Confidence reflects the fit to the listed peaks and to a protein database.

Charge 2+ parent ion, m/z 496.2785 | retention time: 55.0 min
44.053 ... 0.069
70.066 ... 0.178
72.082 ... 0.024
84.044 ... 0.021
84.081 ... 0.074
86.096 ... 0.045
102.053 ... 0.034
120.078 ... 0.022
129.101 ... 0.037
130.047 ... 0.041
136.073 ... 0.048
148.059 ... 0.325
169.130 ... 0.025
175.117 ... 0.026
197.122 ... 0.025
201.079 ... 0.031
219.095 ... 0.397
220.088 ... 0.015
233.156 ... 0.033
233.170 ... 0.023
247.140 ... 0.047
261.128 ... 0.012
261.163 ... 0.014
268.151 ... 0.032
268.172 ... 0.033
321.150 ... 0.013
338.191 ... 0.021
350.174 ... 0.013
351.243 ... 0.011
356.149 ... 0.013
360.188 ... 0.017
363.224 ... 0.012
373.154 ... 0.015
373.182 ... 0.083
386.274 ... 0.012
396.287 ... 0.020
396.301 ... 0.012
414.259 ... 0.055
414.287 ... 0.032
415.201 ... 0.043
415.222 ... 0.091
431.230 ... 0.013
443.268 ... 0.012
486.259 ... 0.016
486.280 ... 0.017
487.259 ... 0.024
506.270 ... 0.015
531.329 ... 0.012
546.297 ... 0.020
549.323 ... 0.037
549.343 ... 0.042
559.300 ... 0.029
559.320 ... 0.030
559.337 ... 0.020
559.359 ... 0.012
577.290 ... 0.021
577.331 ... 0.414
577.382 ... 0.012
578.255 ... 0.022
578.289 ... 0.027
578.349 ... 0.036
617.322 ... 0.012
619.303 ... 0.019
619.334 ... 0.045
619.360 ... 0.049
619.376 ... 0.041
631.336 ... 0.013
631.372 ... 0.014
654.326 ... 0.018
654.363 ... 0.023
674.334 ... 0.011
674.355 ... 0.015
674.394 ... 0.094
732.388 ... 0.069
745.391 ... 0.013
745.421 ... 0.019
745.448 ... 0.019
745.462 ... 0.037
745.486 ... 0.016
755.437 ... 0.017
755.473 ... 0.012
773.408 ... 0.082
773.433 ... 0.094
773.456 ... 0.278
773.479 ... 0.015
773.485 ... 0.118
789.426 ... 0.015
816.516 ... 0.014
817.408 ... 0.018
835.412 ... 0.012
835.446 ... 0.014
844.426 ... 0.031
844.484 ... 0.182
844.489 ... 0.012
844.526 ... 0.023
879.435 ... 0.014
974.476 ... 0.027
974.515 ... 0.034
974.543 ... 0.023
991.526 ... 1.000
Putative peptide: KVSVYPVAE
Match probability: 99%
Chemical formula: C46H74N10O14
Share of listed intensity explained: 42%
Cleavages seen: 5 of 8
Source protein: Large ribosomal subunit protein bL27 (rpmA, A5VKS3)
Taxon: Limosilactobacillus reuteri
Precursor neutral mass: 990.542 Da
Order taken from the database: K1-V4
Peak assignments: y1 148.059, y2 219.095, y4 415.222, y5 578.289, b4 414.259, b5 577.331, b6 674.394, b7 773.456, b8 844.489, y1-H2O 130.047, y2-H2O 201.079, b5-H2O 559.320, b7-H2O 755.437, a4 386.274, a5 549.343, a7 745.462, prec-H2O++ 487.259, SVY internal 350.174, VYP internal 360.188, YPVA internal 431.230, imm P 70.066, imm V 72.082, imm E-H2O 84.044, imm K-NH3 84.081, imm E 102.053

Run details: Sample conditions: organism: Lactobacillus reuteri; strain: ATCC 23272; material: cell pellet; time: 60 h growth; medium: MRS broth, anaerobic. Proteins were cut into peptides with trypsin. The experiment used TripleTOF 5600 as its mass spectrometer.